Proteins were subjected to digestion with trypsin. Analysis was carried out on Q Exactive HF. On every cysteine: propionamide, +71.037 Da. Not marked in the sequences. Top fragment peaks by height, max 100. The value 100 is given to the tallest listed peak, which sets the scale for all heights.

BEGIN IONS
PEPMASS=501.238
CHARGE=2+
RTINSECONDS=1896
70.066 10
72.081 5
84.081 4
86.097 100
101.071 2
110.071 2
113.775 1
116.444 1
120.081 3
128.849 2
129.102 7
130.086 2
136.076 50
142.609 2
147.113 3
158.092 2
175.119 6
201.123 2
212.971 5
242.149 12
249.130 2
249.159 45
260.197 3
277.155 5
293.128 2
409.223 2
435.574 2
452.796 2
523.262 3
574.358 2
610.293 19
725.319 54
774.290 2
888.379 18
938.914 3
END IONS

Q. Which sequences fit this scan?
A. IYDSNSFR (0.99)

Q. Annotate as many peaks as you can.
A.
86.097 → imm L/I
725.319 → y6
136.076 → imm Y
249.159 → a2
610.293 → y5
888.379 → y7
175.119 → y1
277.155 → b2
120.081 → imm F
523.262 → y4
409.223 → y3
158.092 → y1-NH3

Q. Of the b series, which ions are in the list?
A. b2.